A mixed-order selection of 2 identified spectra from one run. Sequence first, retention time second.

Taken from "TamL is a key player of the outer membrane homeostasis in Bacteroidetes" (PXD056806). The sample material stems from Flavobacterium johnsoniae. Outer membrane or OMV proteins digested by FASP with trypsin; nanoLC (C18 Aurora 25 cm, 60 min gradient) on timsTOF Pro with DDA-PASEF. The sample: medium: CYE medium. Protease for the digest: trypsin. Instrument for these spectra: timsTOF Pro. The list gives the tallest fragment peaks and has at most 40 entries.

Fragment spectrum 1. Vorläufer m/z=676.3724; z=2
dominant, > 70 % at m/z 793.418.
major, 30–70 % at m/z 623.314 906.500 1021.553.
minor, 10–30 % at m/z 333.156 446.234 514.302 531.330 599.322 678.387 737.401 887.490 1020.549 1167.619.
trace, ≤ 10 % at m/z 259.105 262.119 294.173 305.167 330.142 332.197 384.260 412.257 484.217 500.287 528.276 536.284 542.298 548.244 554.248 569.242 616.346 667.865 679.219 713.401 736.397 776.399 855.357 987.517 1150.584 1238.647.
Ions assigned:
y5	536.284
y6 +S	623.314
y7 +L	736.397
y8 +G	793.418
y9 +L	906.500
y10 +N	1020.549
y11 +F	1167.619
y12 +A	1238.647
b3 +IAF	332.197
b4 +N	446.234
b6 +LG	616.346
b10	987.517
y8-NH3	776.399
y11-NH3	1150.584
b5-NH3	542.298
b6-NH3	599.322
prec-NH3 2+	667.865
int. SGN	259.105
int. FN	262.119
int. SGNA	330.142
int. AFN	333.156
Suggested sequence: IAFNLGLSGNAFK [high, 99%]
RT (min): 74.0

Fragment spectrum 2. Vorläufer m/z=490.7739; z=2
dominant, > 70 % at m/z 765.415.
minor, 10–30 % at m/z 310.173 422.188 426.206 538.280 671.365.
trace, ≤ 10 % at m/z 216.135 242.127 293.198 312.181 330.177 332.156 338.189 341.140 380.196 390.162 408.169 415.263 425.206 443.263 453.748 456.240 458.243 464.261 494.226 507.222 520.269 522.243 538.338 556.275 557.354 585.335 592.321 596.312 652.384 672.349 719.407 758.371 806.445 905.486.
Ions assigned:
y2 +YK	310.173
y3 +D	425.206
y4 +L	538.280
y6 +NI	765.415
b2 +SK	216.135
b3 +N	330.177
b4 +I	443.263
b6 +LD	671.365
y3-NH3	408.169
y4-H2O	520.269
b5-H2O	538.338
a4	415.263
Suggested sequence: SKNILDYK [high, 99%]
RT (min): 23.0